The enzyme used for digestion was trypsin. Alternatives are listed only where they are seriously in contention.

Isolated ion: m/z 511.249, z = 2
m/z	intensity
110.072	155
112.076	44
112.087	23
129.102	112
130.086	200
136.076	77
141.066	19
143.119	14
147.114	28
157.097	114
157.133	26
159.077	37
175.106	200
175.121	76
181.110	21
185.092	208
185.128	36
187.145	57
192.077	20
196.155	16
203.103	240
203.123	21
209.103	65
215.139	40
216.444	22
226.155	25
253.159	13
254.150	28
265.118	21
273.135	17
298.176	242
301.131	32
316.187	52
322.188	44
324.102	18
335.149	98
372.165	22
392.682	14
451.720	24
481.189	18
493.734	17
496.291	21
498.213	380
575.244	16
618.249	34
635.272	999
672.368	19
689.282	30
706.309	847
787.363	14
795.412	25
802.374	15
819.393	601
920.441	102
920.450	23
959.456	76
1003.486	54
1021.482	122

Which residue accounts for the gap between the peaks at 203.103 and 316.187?
The gap is 113.084, which matches leucine or isoleucine (L/I), residue mass 113.084.

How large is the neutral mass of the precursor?
1020.483 Da [(m/z − 1.00728) × 2].

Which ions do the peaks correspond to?
y1 = 175.121, y2 = 335.149, y3 = 498.213, y4 = 635.272, y5 = 706.309, y6 = 819.393, y7 = 920.441, b2 = 203.103, b3 = 316.187, y3-17 = 481.189, y4-17 = 618.249, y5-17 = 689.282, y6-17 = 802.374, y7-18^2 = 451.720, b2-18 = 185.092, b3-18 = 298.176, a2 = 175.106, prec = 1021.482, int(LA-28) = 157.133, int(AH-28) = 181.110, int(LA) = 185.128, int(TL-28) = 187.145, int(AH) = 209.103, int(TL) = 215.139, int(HY-28) = 273.135, int(HY) = 301.131, int(LAH) = 322.188, int(YC[Carbamidomethyl]) = 324.102, int(AHY) = 372.165, H immonium = 110.072, R-17 immonium = 112.087, Y immonium = 136.076

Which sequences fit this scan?
TTLAHYC[Carbamidomethyl]R
Confidence in the match: 99%
Next best: none close